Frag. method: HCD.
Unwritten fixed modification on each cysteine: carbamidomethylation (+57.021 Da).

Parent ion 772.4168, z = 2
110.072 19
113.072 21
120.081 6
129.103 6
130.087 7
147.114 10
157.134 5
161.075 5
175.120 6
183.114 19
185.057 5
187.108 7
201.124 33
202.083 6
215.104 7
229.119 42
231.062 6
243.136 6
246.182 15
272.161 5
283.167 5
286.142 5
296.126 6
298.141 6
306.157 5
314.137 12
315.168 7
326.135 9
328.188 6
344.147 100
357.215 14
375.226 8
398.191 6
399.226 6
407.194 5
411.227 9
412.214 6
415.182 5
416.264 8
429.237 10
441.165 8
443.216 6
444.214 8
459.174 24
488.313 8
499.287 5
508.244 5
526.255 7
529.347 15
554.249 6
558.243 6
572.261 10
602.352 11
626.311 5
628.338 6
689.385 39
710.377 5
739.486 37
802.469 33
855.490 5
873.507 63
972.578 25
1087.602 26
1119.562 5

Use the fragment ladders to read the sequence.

With a charge of 2+, the precursor at m/z 772.4168 amounts to 1542.819 Da as a neutral molecule.

From the C-terminus, the y series, with water plus one proton (19.018) as its origin:
y1 147.114: +128.096 = K
y2 246.182: +99.068 = V
y3 375.226: +129.044 = E
y4 488.313: +113.087 = L/I
y5 602.352: +114.039 = N
y6 689.385: +87.033 = S
y7 802.469: +113.084 = L/I
y8 873.507: +71.038 = A
y9 972.578: +99.071 = V
y10 1087.602: +115.024 = D
MH+ exceeds the last y ion by 456.22, corresponding to residues left unassigned

b series (read from the N-terminus; start 1.007, a proton):
b2 229.119: +228.112 = possibly D + L/I, or E + V, or M + P (order not shown)
b3 344.147: +115.028 = D
b5 572.261: +228.114 = possibly D + L/I, or E + V (order not shown)

b 344.147 plus y 1087.602 differs from the neutral mass plus two protons by 113.08 = L/I

That gives [228.112 Da]DLDVALSNLEVK; these steps do not settle the rest. Leu and Ile weigh the same, so both are written L.

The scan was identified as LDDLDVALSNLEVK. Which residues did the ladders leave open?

LD weighs 228.111, for the gap of 228.112.
Peptide mass: 1542.814 Da (calculated).

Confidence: 0.99
Identified fragments: 147.114 y1 | 246.182 y2 | 375.226 y3 | 488.313 y4 | 602.352 y5 | 689.385 y6 | 802.469 y7 | 873.507 y8 | 972.578 y9 | 1087.602 y10 | 229.119 b2 | 344.147 b3 | 572.261 b5 | 129.103 y1-H2O | 130.087 y1-NH3 | 357.215 y3-H2O | 855.490 y8-H2O | 326.135 b3-H2O | 554.249 b5-H2O | 201.124 a2 | 187.108 internal-DV-CO | 202.083 internal-SN | 215.104 internal-DV | 231.062 internal-DD | 243.136 internal-LE | 272.161 internal-ALS | 286.142 internal-DVA | 315.168 internal-LSN | 328.188 internal-LDV | 399.226 internal-LDVA | 443.216 internal-DLDV | 444.214 internal-SNLE | 459.174 internal-DDLD